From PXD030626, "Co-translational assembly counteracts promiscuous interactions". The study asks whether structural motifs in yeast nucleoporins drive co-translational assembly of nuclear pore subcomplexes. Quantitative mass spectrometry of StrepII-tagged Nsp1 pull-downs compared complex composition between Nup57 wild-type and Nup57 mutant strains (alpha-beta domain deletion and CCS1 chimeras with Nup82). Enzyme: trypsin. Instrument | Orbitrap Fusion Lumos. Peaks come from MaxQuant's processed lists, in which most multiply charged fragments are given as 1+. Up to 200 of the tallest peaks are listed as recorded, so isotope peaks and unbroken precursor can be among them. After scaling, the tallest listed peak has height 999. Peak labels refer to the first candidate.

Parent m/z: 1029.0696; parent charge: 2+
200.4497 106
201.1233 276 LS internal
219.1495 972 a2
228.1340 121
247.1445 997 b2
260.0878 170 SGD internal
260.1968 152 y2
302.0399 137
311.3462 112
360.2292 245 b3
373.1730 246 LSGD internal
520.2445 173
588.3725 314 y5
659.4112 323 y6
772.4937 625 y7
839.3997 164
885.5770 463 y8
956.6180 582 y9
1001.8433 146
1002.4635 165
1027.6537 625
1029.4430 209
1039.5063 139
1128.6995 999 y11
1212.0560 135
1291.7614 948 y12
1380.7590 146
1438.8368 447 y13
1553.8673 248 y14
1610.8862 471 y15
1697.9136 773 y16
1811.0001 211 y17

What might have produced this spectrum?
FVLSGDFYTAAILANTIIK - confident, 99%

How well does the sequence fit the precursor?
With a calculated m/z of 1029.0695, the error comes to +0.1 ppm.